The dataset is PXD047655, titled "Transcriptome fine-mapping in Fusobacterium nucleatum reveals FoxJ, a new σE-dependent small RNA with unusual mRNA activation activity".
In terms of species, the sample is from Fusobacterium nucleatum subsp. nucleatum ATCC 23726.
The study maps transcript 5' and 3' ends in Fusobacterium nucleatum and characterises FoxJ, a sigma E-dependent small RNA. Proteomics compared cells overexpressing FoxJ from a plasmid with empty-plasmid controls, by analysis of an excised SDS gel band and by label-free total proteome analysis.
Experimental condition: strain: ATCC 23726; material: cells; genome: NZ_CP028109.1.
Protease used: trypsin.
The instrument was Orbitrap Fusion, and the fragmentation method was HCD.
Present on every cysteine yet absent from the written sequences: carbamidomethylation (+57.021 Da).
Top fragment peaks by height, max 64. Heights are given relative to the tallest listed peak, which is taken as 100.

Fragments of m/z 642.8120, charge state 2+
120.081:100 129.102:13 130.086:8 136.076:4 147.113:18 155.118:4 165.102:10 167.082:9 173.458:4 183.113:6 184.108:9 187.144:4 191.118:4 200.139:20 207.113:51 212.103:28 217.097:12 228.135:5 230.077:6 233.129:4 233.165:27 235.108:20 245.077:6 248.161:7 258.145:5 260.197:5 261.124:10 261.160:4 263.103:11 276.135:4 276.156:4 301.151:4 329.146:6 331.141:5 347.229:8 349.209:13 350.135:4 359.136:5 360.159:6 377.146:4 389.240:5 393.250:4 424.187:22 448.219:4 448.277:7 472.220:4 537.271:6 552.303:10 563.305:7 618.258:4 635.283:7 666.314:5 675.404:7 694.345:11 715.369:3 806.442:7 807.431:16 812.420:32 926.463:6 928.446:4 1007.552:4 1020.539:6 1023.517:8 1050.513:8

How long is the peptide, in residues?
11 amino acid residues.

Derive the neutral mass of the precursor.
Evaluating 2 × (m/z − 1.00728) gives 1283.609 Da.

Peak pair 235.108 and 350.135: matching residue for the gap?
The match is aspartate (D): gap 115.027, residue mass 115.027.

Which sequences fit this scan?
1) SFDEMTNLSLK	99%

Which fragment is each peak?
y1 = 147.113, y2 = 260.197, y3 = 347.229, y6 = 675.404, y7 = 806.442, y9 = 1050.513, b2 = 235.108, b3 = 350.135, y1-H2O = 129.102, y1-NH3 = 130.086, b2-H2O = 217.097, a2 = 207.113, imm. F = 120.081
Further peaks fit a co-eluting peptide: FIPNPYYIEK [z=2] - b2 = 261.160, y2 = 276.156, y3 = 389.240, y4 = 552.303, y5 = 715.369, y6 = 812.420, y7 = 926.463, y8 = 1023.517